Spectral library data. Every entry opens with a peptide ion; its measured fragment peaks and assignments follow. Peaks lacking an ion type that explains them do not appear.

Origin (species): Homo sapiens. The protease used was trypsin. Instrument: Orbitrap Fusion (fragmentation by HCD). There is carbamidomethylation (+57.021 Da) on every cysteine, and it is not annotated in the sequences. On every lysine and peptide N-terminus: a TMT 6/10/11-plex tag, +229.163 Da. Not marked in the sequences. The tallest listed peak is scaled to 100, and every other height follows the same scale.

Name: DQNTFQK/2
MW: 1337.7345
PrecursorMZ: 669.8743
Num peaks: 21
120.080 7 imm(F)
230.170 100 intact tag
345.197 48 b1
376.275 32 y1
445.263 11 a2
473.256 17 b2
504.335 23 y2
559.301 8 a3
587.297 26 b3
651.401 18 y3
660.352 11 a4
660.868 8 prec-H2O^2+
661.364 22 prec-NH3^2+
688.346 23 b4
752.446 13 y4
807.417 8 a5
835.417 18 b5
866.492 12 y5
963.469 16 b6
977.526 7 y6-NH3
994.546 14 y6
ID confidence: high

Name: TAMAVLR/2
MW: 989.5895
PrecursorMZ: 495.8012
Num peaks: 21
158.092 19 y1-NH3
175.118 91 y1
203.084 5 AM internal
230.170 27 intact tag
271.176 24 y2-NH3
274.122 5 AMA internal
288.202 5 y2
303.222 8 a1
331.218 10 b1
370.245 5 y3-NH3
387.268 3 y3
402.254 19 b2
458.307 7 y4
505.298 3 a3
533.295 38 b3
576.336 11 a4
589.350 6 y5
604.331 100 b4
660.385 18 y6
675.404 8 a5
703.398 47 b5
ID confidence: high

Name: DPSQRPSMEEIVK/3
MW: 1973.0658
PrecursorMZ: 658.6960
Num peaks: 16
230.170 57 intact tag
345.196 78 b1
376.275 50 y1
407.223 10 b5^2+
469.253 8 PSQR internal
475.343 27 y2
529.282 11 b3
588.430 15 y3
629.312 10 b9^2+
693.828 14 b10^2+
717.473 13 y4
796.411 16 b5-NH3
806.937 10 y12-NH3^2+
815.445 100 y12^2+
846.510 8 y5
1161.628 17 y8
ID confidence: high

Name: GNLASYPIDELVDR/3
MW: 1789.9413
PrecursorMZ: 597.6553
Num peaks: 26
136.076 100 imm(Y)
175.119 26 y1
183.149 31 PI-CO internal
211.144 8 PI internal
230.170 13 intact tag
245.077 8 DE internal
326.169 7 PID internal
358.160 9 IDE internal
389.215 4 y3
401.234 27 b2
455.212 6 PIDE internal
486.324 11 a3
502.298 11 y4
514.319 35 b3
557.361 8 a4
585.356 31 b4
613.325 4 y5-H2O
631.339 20 y5
644.393 10 a5
654.378 32 b5-H2O
672.388 45 b5
746.369 33 y6
807.456 9 a6
835.448 8 b6
859.452 17 y7
956.505 35 y8
ID confidence: high